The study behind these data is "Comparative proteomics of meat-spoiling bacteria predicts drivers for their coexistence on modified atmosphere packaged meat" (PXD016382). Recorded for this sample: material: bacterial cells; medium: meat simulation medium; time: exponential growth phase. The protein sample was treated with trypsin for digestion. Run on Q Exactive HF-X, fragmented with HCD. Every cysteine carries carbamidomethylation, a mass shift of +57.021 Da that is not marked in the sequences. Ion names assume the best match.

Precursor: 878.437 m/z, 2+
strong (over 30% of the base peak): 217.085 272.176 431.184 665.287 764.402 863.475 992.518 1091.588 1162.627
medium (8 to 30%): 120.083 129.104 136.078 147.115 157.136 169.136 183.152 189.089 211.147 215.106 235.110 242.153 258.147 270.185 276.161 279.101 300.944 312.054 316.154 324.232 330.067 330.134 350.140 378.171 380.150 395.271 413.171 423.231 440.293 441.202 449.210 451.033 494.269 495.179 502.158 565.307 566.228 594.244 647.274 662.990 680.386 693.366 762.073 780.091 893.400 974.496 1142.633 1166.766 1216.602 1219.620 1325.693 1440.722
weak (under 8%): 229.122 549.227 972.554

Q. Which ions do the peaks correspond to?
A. 147.115 = y1; 276.161 = y2; 423.231 = y3; 494.269 = y4; 565.307 = y5; 693.366 = y6; 764.402 = y7; 863.475 = y8; 992.518 = y9; 1091.588 = y10; 1162.627 = y11; 1325.693 = y12; 1440.722 = y13; 217.085 = b2; 316.154 = b3; 431.184 = b4; 594.244 = b5; 665.287 = b6; 893.400 = b8; 129.104 = y1-H2O; 258.147 = y2-H2O; 413.171 = b4-H2O; 647.274 = b6-H2O; 189.089 = a2; 215.106 = int(DV); 229.122 = int(VE); 235.110 = int(YA); 279.101 = int(DY); 330.134 = int(DVD); 350.140 = int(DYA); 378.171 = int(VDY); 449.210 = int(VDYA); 120.083 = immonium F; 136.078 = immonium Y

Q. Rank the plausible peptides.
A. TDVDYAVEVAQAAFEK
Probability: 0.99
Alternative assignments: none found

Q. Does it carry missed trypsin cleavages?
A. Zero.

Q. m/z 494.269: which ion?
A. You are looking at y4 at m/z 494.269, which corresponds to the last 4 residues (AFEK), charge 1+.